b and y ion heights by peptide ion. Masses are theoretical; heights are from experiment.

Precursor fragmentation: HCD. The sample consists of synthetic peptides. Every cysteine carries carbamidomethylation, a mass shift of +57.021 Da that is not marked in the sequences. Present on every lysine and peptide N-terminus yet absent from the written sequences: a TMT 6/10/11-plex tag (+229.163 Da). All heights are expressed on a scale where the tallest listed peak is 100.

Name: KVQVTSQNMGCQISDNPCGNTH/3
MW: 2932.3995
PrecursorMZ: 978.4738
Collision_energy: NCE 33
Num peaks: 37
156.08 38 y1
257.12 17 y2
294.22 3 b1^2
343.75 3 b2^2
371.17 7 y3
407.78 24 b3^2
428.19 20 y4
457.32 18 b4^2
507.84 24 b5^2
551.36 18 b6^2
587.43 13 b1
588.22 8 y5
615.38 36 b7^2
672.41 100 b8^2
685.27 68 y6
686.50 8 b2
737.93 35 b9^2
766.44 29 b10^2
799.32 27 y7
814.56 15 b3
846.45 28 b11^2
910.48 46 b12^2
913.62 14 b4
914.34 7 y8
967.02 17 b13^2
1001.37 31 y9
1010.54 6 b14^2
1014.67 11 b5
1068.05 14 b15^2
1101.70 6 b6
1114.46 12 y10
1125.07 15 b16^2
1229.76 9 b7
1343.80 10 b8
1459.57 6 y13
1474.85 4 b9
1531.87 2 b10

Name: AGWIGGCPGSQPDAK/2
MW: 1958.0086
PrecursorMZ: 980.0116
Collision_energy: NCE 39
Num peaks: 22
301.21 27 b1
358.23 48 b2
376.28 29 y1
447.31 100 y2
514.78 2 y8^2
544.31 63 b3
562.34 4 y3
657.39 22 b4
659.39 55 y4
714.41 10 b5
771.44 12 b6
787.45 3 y5
874.48 3 y6
931.47 17 b7
1028.56 15 y8
1085.54 2 b9
1172.57 4 b10
1188.59 1 y9
1245.61 1 y10
1300.63 4 b11
1302.63 5 y11
1415.72 1 y12

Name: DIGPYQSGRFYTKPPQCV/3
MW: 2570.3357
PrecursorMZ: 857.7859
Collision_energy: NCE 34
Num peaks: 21
278.12 10 y2
345.20 100 b1
458.28 18 b2
503.23 15 y4
515.30 25 b3
600.28 79 y5
602.32 8 b9^2
612.36 3 b4
675.85 3 b10^2
757.39 4 b11^2
775.42 11 b5
834.94 2 y12^2
898.97 4 y13^2
903.48 8 b6
957.54 10 y6
986.54 6 b13^2
1029.03 3 y15^2
1047.53 4 b8
1057.54 8 y16^2
1114.08 7 y17^2
1614.81 2 b12

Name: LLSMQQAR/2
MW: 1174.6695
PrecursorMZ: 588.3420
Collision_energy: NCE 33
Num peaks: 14
175.12 98 y1
246.16 10 y2
343.25 100 b1
374.21 5 y3
456.34 49 b2
502.27 18 y4
543.37 55 b3
633.31 11 y5
674.41 49 b4
720.35 57 y6
802.47 53 b5
833.43 84 y7
930.53 31 b6
1001.57 26 b7

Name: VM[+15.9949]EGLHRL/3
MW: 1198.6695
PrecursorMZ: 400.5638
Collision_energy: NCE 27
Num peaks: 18
132.10 2 y1
213.13 33 y3^2
269.68 11 y4^2
288.20 15 y2
298.19 28 y5^2
329.24 33 b1
362.71 2 y6^2
425.26 100 y3
436.23 2 y7^2
456.74 2 b6^2
476.27 34 b2
534.79 2 b7^2
538.35 26 y4
595.37 27 y5
605.32 11 b3
662.34 33 b4
724.41 10 y6
775.42 5 b5

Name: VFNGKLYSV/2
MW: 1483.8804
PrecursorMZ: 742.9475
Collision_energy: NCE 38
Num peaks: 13
205.12 5 y2
329.24 100 b1
476.31 15 b2
502.82 30 b5^2
559.36 26 b6^2
590.35 11 b3
640.89 36 b7^2
647.37 9 b4
684.41 18 b8^2
838.52 7 y5
895.55 10 y6
1009.59 11 y7
1156.66 26 y8

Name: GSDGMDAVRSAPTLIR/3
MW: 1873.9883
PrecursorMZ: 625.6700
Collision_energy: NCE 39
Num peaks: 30
175.12 78 y1
287.19 5 b1
288.20 5 y2
300.20 5 y5^2
374.22 4 b2
401.29 3 y3
457.28 4 y8^2
489.25 33 b3
502.33 3 y4
506.82 3 y9^2
542.34 100 y10^2
546.27 18 b4
559.78 8 b9^2
599.39 21 y5
599.85 3 y11^2
603.29 4 b10^2
638.81 13 b11^2
670.42 9 y6
677.31 8 b5
687.34 1 b12^2
693.88 32 y13^2
737.86 26 b13^2
751.39 1 y14^2
757.46 21 y7
792.34 38 b6
794.40 19 b14^2
794.91 15 y15^2
850.95 9 b15^2
863.38 13 b7
962.45 3 b8

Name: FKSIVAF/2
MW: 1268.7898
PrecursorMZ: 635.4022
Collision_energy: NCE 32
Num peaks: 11
166.09 4 y1
237.12 3 y2
377.24 3 b1
467.81 60 b4^2
517.34 100 b5^2
552.86 70 b6^2
734.50 1 b2
821.53 2 b3
893.57 3 y6
934.61 4 b4
1033.68 3 b5

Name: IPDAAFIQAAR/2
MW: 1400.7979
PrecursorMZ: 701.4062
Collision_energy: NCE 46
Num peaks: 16
175.12 100 y1
246.16 14 y2
317.19 15 y3
343.25 80 b1
445.25 14 y4
555.33 36 b3
558.34 12 y5
626.37 31 b4
697.41 54 b5
705.40 10 y6
776.44 8 y7
844.48 25 b6
847.48 76 y8
957.56 3 b7
962.51 11 y9
1059.56 39 y10

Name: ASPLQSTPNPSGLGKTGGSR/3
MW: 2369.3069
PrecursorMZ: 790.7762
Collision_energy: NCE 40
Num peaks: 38
175.12 20 y1
262.15 2 y2
301.21 57 b1
319.17 3 y3
376.19 13 y4
388.24 94 b2
446.26 6 y7^2
477.24 13 y5
485.29 10 b3
502.81 3 y8^2
531.32 8 y9^2
574.83 3 y10^2
598.38 100 b4
623.36 61 y11^2
680.38 11 y12^2
726.43 60 b5
728.91 55 y13^2
779.43 10 y14^2
813.47 44 b6
822.95 7 y15^2
834.50 4 y6
886.98 5 y16^2
891.52 17 y7
914.51 39 b7
943.52 2 y17^2
992.04 13 y18^2
1004.60 7 y8
1026.58 3 b17^2
1035.56 6 y19^2
1061.63 23 y9
1098.60 14 b19^2
1125.61 16 b9
1148.66 19 y10
1245.71 76 y11
1359.75 16 y12
1456.81 55 y13
1557.85 4 y14
1644.89 9 y15

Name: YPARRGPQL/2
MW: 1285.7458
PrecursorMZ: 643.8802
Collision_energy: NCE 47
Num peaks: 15
132.10 2 y1
357.21 13 y3
359.22 5 b4^2
393.23 100 b1
399.24 6 y7^2
414.23 7 y4
437.27 8 b5^2
447.77 9 y8^2
490.29 7 b2
514.30 8 b7^2
561.32 24 b3
570.34 42 y5
578.33 16 b8^2
717.42 11 b4
894.53 20 y8

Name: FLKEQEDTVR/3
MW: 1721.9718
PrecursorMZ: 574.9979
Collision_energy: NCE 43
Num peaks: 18
175.12 100 y1
274.19 11 y2
375.24 80 y3
377.24 35 b1
424.29 21 b3^2
488.82 19 b4^2
490.26 12 y4
490.32 11 b2
552.84 14 b5^2
617.37 11 b6^2
619.30 4 y5
673.88 7 y9^2
674.88 45 b7^2
725.40 5 b8^2
747.36 9 y6
774.94 6 b9^2
876.41 5 y7
1233.66 1 y8

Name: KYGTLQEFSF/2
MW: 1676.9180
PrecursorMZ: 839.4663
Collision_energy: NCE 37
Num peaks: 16
166.09 8 y1
253.12 12 y2
400.19 1 y3
511.33 28 b5^2
575.36 83 b6^2
587.43 15 b1
639.88 100 b7^2
713.41 17 b8^2
750.49 5 b2
756.93 8 b9^2
807.51 6 b3
908.56 20 b4
1021.64 15 b5
1149.70 13 b6
1278.75 10 b7
1425.81 1 b8

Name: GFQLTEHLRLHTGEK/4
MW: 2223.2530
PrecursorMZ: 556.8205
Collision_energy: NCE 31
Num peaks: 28
332.20 11 y4^2
376.28 52 y1
400.73 5 y5^2
434.26 13 b2
437.92 7 b9^3
440.60 28 y9^3
457.27 5 y6^2
483.61 10 y10^3
505.32 18 y2
517.29 16 y11^3
521.30 34 b11^3
535.32 34 y7^2
554.98 16 b12^3
562.32 100 b3
573.99 10 b13^3
591.86 38 y8^2
617.00 10 b14^3
656.37 20 b9^2
660.39 75 y9^2
663.39 33 y4
675.40 37 b4
712.91 9 b10^2
724.91 56 y10^2
775.44 61 y11^2
776.45 23 b5
781.44 30 b11^2
831.98 13 y12^2
905.49 23 b6